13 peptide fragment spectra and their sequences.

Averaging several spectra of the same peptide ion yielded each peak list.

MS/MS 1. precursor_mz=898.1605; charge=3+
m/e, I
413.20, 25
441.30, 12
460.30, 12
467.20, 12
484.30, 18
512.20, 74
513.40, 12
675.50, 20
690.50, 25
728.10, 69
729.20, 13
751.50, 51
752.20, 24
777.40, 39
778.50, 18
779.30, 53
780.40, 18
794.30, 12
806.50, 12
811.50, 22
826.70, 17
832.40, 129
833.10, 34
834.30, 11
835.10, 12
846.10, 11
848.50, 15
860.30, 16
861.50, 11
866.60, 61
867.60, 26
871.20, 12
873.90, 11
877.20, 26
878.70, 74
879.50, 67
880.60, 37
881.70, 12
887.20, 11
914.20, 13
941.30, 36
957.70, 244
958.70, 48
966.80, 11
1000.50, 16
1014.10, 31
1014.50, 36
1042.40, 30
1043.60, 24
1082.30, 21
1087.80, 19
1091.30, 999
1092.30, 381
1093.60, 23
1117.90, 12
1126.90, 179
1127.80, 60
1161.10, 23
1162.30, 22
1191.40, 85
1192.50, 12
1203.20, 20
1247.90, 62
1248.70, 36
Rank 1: VVLEAPGLSAPTEANILVQDFPQKR (prob. 90%)
Cleavages seen: 9 of 24
Order taken from the database: A10-D20, F21-R25
Fragment annotation: 512.20: b5 | 675.50: y5 | 832.40: y23+++ | 866.60: b9 | 867.60: b9 isotope | 957.70: y17++ | 1014.10: y18++ | 1042.40: y19++ | 1091.30: y20++ | 1126.90: y21++ | 1191.40: y22++

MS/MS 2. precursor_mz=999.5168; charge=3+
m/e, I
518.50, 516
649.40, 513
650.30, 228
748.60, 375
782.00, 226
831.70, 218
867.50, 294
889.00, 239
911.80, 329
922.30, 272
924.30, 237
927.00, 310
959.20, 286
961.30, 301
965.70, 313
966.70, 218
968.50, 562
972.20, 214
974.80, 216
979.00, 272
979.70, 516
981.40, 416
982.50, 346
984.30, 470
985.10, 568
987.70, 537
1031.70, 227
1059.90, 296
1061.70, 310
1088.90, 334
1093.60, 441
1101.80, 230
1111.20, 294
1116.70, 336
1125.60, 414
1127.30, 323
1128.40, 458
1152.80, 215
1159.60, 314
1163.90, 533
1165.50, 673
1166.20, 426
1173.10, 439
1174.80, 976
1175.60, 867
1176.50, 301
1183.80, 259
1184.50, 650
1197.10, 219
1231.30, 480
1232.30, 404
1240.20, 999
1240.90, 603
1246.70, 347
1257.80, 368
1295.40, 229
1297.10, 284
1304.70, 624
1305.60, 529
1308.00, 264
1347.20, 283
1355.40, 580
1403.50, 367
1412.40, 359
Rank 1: VDTANLQHLESVVTATAANAELVMETLR (prob. 90%)
Cleavages seen: 9 of 27
Order taken from the database: V1-Q7, H8-A17, A20-L22, L27-R28
Fragment annotation: 518.50: y4 | 649.40: y5 | 650.30: y5 isotope | 748.60: y6 | 831.70: b16-H2O++ | 911.80: b18++ | 968.50: b19++ | 1059.90: y20++ or b21-H2O++ | 1061.70: y9 | 1128.40: y21++ | 1174.80: b23++ | 1240.20: b24++ | 1246.70: y11 | 1304.70: b25++ | 1355.40: b26++

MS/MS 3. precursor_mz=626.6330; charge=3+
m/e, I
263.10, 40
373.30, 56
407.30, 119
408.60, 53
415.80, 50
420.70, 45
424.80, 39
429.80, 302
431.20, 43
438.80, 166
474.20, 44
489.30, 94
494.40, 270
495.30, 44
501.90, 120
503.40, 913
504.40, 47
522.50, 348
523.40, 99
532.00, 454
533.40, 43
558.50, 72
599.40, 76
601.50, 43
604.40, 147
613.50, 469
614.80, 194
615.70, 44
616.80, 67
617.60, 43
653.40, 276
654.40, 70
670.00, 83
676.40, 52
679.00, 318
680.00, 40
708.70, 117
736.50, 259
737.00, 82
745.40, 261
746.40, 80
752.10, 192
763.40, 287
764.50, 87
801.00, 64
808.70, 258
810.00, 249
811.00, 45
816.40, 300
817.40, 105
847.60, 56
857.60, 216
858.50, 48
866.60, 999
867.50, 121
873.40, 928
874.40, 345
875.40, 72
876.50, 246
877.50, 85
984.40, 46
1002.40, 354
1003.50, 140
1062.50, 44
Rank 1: CCKVNAEQEGAKDNQLK (prob. 99%)
Cleavages seen: 6 of 16
Order taken from the database: C1-Q8, K12-Q15
Fragment annotation: 373.30: y6++ | 429.80: b8-H2O++ | 438.80: b8++ | 494.40: b9-H2O++ | 501.90: y9++ | 503.40: b9++ | 532.00: b10++ | 737.00: b14-H2O++ | 745.40: y6 | 746.40: y6 isotope | 763.40: y14-H2O++ | 810.00: b15++ | 816.40: y7 | 817.40: y7 isotope | 866.60: b16++ | 873.40: y8 | 874.40: y8 isotope | 1002.40: y9 | 1003.50: y9 isotope | 1062.50: b10

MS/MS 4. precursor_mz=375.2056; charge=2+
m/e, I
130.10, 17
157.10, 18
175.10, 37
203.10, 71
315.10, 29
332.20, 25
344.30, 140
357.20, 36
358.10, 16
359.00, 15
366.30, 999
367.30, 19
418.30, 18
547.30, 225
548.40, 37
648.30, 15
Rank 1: TTEASIK (prob. 98%)
Cleavages seen: 2 of 6
Order taken from the database: A4-K7
Fragment annotation: 175.10: a2 | 203.10: b2 | 315.10: b3-NH3 | 332.20: b3 | 366.30: precursor-H2O++ | 547.30: y5 | 548.40: y5 isotope

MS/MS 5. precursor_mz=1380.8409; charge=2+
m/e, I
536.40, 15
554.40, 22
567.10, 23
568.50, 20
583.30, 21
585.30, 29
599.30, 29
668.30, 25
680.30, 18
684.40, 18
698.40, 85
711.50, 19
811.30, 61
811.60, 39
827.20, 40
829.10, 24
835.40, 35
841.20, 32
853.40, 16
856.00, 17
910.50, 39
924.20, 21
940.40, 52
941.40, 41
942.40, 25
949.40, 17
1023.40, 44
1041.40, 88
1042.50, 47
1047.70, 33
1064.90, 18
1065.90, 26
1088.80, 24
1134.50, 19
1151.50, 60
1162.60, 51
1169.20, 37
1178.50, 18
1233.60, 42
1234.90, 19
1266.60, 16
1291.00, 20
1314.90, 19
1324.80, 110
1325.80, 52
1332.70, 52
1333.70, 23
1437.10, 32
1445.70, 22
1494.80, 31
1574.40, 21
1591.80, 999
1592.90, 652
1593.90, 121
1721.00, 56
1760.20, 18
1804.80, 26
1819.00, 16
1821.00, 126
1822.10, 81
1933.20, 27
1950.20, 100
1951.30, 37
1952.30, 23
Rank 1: MLAAVVLLETKPGLPILMILVDAVLK (prob. 90%)
Cleavages seen: 8 of 25
Protein: Vitellogenin-1 (VTG1, P87498)
Order taken from the database: M1-V6, G13-L14, P15-K26
Fragment annotation: 567.10: b6-H2O | 585.30: b6 | 680.30: b7-H2O | 698.40: b7 | 811.30: b8 | 940.40: b9 | 1023.40: b10-H2O | 1041.40: b10 | 1042.50: b10 isotope | 1088.80: y20++ | 1151.50: b11-H2O | 1266.60: b12 | 1324.80: y12 | 1325.80: y12 isotope | 1494.80: y14 | 1591.80: y15 | 1592.90: y15 isotope | 1821.00: y17 | 1822.10: y17 isotope | 1950.20: y18 | 1951.30: y18 isotope

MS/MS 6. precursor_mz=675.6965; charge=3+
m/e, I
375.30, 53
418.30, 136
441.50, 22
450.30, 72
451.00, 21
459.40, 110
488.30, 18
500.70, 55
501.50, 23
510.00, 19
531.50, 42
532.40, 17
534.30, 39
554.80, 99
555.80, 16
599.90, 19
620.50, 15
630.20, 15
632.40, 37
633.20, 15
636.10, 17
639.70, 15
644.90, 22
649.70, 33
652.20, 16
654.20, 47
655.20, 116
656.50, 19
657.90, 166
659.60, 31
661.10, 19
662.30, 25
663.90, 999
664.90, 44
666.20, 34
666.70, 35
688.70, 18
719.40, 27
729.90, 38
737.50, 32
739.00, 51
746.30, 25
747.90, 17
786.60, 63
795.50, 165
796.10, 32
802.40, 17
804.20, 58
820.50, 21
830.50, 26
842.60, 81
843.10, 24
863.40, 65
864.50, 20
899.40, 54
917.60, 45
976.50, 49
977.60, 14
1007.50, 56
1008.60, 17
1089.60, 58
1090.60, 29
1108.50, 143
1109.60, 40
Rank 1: LPLPLPSSSDTPTSTLPSSK (prob. 90%)
Cleavages seen: 8 of 19
Order taken from the database: L1-L5, P6-D10, P17-K20
Fragment annotation: 418.30: y4 | 459.40: y9++ | 531.50: y5 | 532.40: y5 isotope | 534.30: b5 | 554.80: b11++ | 632.40: y6 | 719.40: y7 | 795.50: b16-H2O++ | 820.50: y8 | 842.60: y17-H2O++ | 917.60: y9 | 1007.50: b10 | 1008.60: b10 isotope | 1108.50: b11 | 1109.60: b11 isotope

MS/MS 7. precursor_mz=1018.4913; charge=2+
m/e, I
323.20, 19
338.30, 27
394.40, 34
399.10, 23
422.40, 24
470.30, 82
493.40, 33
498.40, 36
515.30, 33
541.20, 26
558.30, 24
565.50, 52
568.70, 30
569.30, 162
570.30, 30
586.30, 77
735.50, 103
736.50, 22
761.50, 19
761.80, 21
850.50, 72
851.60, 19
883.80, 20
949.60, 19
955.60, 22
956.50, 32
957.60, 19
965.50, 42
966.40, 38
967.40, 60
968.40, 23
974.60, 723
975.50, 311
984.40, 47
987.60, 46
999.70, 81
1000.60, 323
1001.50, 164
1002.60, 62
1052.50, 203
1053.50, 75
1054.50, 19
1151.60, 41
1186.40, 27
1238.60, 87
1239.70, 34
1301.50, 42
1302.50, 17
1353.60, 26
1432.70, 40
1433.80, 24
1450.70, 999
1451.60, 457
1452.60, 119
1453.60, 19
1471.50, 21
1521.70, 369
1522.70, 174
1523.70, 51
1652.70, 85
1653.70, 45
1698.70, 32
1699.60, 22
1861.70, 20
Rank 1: VGNLMAPDSVSDDGLNIYR (prob. 99%)
Cleavages seen: 12 of 18
Protein: Vitellogenin-1 (VTG1, P87498)
Order taken from the database: V1-L4, G14-L15, N16-I17, Y18-R19
Fragment annotation: 338.30: y2 | 515.30: b5 | 558.30: a6 | 565.50: y4 | 569.30: b6-NH3 | 570.30: b6-NH3 isotope | 586.30: b6 | 735.50: y6 | 736.50: y6 isotope | 850.50: y7 | 851.60: y7 isotope | 956.50: a10 | 965.50: y8 | 967.40: b10-NH3 | 968.40: b10-NH3 isotope | 984.40: b10 | 1052.50: y9 | 1151.60: y10 | 1186.40: b12 | 1238.60: y11 | 1239.70: y11 isotope | 1301.50: b13 | 1302.50: b13 isotope | 1353.60: y12 | 1432.70: y13-H2O | 1433.80: y13-H2O isotope | 1450.70: y13 | 1451.60: y13 isotope | 1521.70: y14 | 1522.70: y14 isotope | 1652.70: y15 | 1653.70: y15 isotope | 1698.70: b17 | 1699.60: b17 isotope

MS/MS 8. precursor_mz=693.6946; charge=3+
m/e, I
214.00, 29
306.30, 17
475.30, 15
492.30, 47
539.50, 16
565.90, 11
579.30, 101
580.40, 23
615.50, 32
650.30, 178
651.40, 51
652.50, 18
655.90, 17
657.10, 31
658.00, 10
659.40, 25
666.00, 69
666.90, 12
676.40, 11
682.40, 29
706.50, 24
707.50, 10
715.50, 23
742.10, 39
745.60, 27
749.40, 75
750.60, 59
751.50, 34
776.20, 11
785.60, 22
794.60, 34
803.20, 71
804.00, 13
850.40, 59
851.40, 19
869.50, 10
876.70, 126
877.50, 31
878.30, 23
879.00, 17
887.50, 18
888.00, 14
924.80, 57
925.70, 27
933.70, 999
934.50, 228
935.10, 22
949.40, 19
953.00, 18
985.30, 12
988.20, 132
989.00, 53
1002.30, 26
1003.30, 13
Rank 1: NVNFDGEILKVTVASWMR (prob. 99%)
Cleavages seen: 9 of 17
Protein: Vitellogenin-1 (VTG1, P87498)
Order taken from the database: N1-V2, G6-V11, W16-R18
Fragment annotation: 214.00: b2 | 492.30: y3 | 579.30: y4 | 580.40: y4 isotope | 615.50: b11++ | 650.30: y5 | 651.40: y5 isotope | 666.00: b12++ | 706.50: b13-H2O++ | 715.50: b13++ | 745.60: y13++ | 749.40: y6 | 803.20: y14++ | 850.40: y7 | 851.40: y7 isotope | 876.70: y15++ | 933.70: y16++

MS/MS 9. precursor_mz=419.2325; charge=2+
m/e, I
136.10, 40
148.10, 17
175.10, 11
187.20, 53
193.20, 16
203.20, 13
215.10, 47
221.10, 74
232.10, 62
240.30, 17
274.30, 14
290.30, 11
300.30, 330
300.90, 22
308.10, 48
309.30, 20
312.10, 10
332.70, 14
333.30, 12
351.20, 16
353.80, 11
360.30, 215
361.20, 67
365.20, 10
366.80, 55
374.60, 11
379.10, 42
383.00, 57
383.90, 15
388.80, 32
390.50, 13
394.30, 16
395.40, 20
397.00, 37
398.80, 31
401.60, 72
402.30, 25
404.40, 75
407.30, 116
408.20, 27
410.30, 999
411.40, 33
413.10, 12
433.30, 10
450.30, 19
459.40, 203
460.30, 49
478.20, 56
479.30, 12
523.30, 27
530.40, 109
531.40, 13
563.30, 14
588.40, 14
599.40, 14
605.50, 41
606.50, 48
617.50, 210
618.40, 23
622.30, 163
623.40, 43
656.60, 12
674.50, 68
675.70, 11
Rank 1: YGSAVKGR (prob. 99%)
Cleavages seen: 6 of 7
Order taken from the database: G7-R8
Fragment annotation: 215.10: y2-NH3 | 221.10: b2 | 232.10: y2 | 300.30: y6-H2O++ | 308.10: b3 | 360.30: y3 | 379.10: b4 | 410.30: precursor-H2O++ | 459.40: y4 | 478.20: b5 | 479.30: b5 isotope | 530.40: y5 | 531.40: y5 isotope | 606.50: b6 | 617.50: y6 | 618.40: y6 isotope | 674.50: y7

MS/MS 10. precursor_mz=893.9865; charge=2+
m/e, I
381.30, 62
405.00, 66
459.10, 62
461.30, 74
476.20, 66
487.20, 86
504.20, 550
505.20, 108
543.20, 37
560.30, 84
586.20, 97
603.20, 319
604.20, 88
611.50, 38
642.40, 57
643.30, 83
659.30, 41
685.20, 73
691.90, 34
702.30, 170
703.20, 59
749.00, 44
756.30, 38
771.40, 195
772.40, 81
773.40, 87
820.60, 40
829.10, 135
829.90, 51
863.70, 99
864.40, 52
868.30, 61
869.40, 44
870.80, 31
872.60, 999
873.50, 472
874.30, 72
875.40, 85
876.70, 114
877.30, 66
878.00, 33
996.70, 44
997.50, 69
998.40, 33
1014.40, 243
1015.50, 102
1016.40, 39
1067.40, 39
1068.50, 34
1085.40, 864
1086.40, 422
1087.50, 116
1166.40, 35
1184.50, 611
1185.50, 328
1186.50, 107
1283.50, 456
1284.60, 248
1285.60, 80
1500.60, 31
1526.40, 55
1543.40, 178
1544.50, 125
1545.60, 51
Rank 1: IGTSGGLGVQAGSVVITDR (prob. 90%)
Cleavages seen: 7 of 18
Order taken from the database: I1-L7, V9-Q10, A11-G12, I16-R19
Fragment annotation: 459.10: y9++ | 487.20: y4-NH3 | 504.20: y4 | 505.20: y4 isotope | 586.20: b7 | 603.20: y5 | 604.20: y5 isotope | 643.30: b8 | 685.20: y6-NH3 | 702.30: y6 | 703.20: y6 isotope | 771.40: y7-H2O | 772.40: y7-H2O isotope | 998.40: b12 | 1067.40: b13-H2O | 1085.40: b13 | 1086.40: b13 isotope | 1184.50: b14 | 1185.50: b14 isotope | 1283.50: b15 | 1284.60: b15 isotope

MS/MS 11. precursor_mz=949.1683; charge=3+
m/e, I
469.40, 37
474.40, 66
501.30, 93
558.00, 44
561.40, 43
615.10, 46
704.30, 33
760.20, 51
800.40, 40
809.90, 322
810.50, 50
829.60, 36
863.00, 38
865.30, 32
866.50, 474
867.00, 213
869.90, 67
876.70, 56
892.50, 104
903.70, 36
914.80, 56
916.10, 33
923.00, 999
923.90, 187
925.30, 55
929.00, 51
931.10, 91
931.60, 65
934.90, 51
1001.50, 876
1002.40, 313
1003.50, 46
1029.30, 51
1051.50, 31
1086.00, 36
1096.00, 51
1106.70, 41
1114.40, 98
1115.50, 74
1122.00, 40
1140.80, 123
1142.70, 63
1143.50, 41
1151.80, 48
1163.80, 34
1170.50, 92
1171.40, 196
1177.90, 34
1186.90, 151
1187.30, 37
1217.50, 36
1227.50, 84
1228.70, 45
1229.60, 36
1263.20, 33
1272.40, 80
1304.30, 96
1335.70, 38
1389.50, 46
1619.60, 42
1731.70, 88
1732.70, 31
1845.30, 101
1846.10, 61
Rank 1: ILELPYASGDLSM(ox)LVLLPDEVSGLER (prob. 90%)
Cleavages seen: 8 of 25
Protein: Ovalbumin-related protein Y (SERPINB14B, P01014)
Order taken from the database: I1-L4, Y6-A7, S8-V15, P18-V21, G23-R26
Fragment annotation: 469.40: b4 | 474.40: y4 | 501.30: y9++ | 561.40: y5 | 800.40: b7 | 809.90: b15++ | 866.50: b16++ | 923.00: b17++ | 1001.50: y9 | 1002.40: y9 isotope | 1114.40: y10 | 1115.50: y10 isotope | 1140.80: y21++ | 1186.90: b22++ | 1227.50: y11 | 1228.70: y11 isotope | 1731.70: b16 | 1732.70: b16 isotope

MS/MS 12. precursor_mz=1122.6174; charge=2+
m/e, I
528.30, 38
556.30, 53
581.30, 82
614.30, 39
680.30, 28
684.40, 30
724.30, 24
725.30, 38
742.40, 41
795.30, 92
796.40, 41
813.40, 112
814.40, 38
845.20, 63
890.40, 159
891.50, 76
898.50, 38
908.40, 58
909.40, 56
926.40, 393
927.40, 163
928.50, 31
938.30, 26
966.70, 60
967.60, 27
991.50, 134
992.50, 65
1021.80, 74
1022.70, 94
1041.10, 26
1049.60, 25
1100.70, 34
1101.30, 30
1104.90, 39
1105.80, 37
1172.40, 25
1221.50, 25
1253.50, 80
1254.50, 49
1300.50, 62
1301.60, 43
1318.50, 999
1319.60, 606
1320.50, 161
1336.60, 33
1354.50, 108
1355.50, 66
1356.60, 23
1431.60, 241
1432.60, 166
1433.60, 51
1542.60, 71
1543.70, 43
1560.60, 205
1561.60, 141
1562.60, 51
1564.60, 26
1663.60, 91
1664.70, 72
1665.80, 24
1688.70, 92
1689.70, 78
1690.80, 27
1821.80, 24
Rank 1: ALQGWKELPTETPLVSAYLK (prob. 99%)
Cleavages seen: 10 of 19
Protein: Vitellogenin-2 (VTG2, P02845)
Order taken from the database: A1-W5, T10-E11, P13-L14, S16-A17, Y18-K20
Fragment annotation: 556.30: b5 | 581.30: y5 | 680.30: y6 | 684.40: b6 | 795.30: b7-H2O | 813.40: b7 | 814.40: b7 isotope | 890.40: y8 | 891.50: y8 isotope | 898.50: a8 | 908.40: b8-H2O | 926.40: b8 | 927.40: b8 isotope | 991.50: y9 | 992.50: y9 isotope | 1221.50: y11 | 1253.50: b11 | 1254.50: b11 isotope | 1300.50: y12-H2O | 1318.50: y12 | 1319.60: y12 isotope | 1336.60: b12-H2O | 1354.50: b12 | 1355.50: b12 isotope | 1431.60: y13 | 1432.60: y13 isotope | 1542.60: y14-H2O | 1560.60: y14 | 1561.60: y14 isotope | 1564.60: b14 | 1663.60: b15 | 1664.70: b15 isotope | 1688.70: y15 | 1689.70: y15 isotope | 1821.80: b17

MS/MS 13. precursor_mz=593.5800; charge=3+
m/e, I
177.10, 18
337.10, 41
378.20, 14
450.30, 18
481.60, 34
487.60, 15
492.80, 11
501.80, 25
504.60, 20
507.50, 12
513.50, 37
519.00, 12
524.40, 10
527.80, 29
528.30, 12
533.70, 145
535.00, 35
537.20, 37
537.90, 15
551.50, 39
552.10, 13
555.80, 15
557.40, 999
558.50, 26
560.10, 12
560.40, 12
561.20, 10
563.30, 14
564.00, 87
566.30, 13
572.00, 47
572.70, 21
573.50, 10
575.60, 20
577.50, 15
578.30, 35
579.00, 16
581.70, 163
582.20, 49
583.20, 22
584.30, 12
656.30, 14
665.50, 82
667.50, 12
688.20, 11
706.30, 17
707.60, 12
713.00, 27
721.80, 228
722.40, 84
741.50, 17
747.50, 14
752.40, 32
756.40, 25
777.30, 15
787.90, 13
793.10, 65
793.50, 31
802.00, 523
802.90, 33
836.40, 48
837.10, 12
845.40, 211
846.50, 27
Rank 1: VDAHTAC(cam)SC(cam)AQQLC(cam)SA (prob. 99%)
Cleavages seen: 7 of 15
Order taken from the database: V1-C9
Fragment annotation: 337.10: y3 | 501.80: b9++ | 537.20: b10++ | 578.30: y5 | 665.50: b12++ | 721.80: b13++ | 802.00: b14++ | 845.40: b15++

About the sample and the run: The sample was obtained from Gallus gallus. Ion dissociation was performed by CID. Fragment tolerance: 0.5 m/z.